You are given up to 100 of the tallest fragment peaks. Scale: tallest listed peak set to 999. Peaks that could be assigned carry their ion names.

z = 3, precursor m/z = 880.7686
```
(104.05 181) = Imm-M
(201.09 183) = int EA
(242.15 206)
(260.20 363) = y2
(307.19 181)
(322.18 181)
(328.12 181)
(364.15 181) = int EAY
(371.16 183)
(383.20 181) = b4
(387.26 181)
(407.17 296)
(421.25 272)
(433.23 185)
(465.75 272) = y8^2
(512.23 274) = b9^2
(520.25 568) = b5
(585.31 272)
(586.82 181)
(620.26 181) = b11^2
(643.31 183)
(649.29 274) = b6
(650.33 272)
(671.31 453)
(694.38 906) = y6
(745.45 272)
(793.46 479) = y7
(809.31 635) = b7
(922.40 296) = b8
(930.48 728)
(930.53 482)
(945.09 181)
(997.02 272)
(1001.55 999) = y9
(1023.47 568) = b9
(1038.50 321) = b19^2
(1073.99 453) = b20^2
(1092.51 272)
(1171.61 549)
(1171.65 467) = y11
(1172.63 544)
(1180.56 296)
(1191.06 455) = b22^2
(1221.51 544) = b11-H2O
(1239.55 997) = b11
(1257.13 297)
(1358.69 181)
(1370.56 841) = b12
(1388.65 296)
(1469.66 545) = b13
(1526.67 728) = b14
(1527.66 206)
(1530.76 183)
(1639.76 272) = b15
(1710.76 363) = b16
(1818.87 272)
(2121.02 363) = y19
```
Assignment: [-17.0265]-QLGTHEC[+57.0215]ITSEMVGLAHVEAYALK
Posterior probability: 0.99
PTMs: cyclisation to pyroglutamate on the N-terminus and carbamidomethylation on C7; Molecular formula: C115H182N30O37S2; Calculated monoisotopic mass: 2639.2724 Da; Mass error: +4.4 ppm; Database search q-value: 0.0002; Observed mass: 2639.284 Da

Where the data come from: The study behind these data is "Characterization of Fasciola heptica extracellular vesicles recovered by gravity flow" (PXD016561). The origin of the sample is Fasciola hepatica. The sample: material: extracellular vesicles from excretory-secretory products; time: adult stage, 5 h culture; extract: gravity flow dialysis isolation. Cleavage enzyme: trypsin.